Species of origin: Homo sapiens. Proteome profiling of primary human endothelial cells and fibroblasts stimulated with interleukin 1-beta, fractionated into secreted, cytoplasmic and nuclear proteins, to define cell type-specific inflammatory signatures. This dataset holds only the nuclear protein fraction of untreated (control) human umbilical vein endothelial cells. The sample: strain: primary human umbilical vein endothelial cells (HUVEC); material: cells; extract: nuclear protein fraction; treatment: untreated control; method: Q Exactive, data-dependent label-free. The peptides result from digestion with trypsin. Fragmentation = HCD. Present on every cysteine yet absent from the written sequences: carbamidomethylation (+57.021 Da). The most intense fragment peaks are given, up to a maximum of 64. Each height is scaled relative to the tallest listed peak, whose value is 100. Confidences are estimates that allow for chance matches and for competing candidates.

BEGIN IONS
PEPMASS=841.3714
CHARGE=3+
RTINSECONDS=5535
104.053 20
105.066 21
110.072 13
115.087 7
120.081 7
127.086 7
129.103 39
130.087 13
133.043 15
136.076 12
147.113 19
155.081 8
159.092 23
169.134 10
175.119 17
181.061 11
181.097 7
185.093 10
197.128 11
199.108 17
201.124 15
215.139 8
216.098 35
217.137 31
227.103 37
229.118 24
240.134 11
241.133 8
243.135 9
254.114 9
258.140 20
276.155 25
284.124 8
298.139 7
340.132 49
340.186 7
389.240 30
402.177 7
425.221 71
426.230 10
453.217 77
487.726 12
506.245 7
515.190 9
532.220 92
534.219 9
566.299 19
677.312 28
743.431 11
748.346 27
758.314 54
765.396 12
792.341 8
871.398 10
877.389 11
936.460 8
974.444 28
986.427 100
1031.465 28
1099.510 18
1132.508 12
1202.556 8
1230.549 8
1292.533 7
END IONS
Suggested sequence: REMDPEIDIMCTGPEAGNTEEK
Probability correct: 90%
PTMs: only the fixed ones
Elemental formula: C101H164N28O41S3
Calculated mass: 2521.0771 Da
Backbone bonds with an ion: 15 of 21
Protein: Inositol 1,4,5-trisphosphate-gated calcium channel ITPR2 (ITPR2, Q14571)
Residues: 1883-1904
Species: Homo sapiens
Order not fixed by the main ion series: R1-D4, P5-E6, G17-N18, T19-E20
Peak identities:
immonium M	104.053
internal GP-CO	127.086
y1-H2O	129.103
y1-NH3	130.087
immonium C(cam)	133.043
y1	147.113
internal GP	155.081
internal PE-CO	199.108
internal ID-CO	201.124
internal EI-CO	215.139
internal NT	216.098
internal PE	227.103
internal ID	229.118
internal EI	243.135
y2	276.155
internal GPE	284.124
internal PEA	298.139
internal PEI	340.186
y9++	487.726
y4	506.245
b4-NH3	515.190
b4	532.220
y6	677.312
y7	748.346
b6	758.314
b7	871.398
y8	877.389
y9	974.444
b8	986.427
y10	1031.465
b9	1099.510
y11	1132.508
a10	1202.556
b10	1230.549
y12	1292.533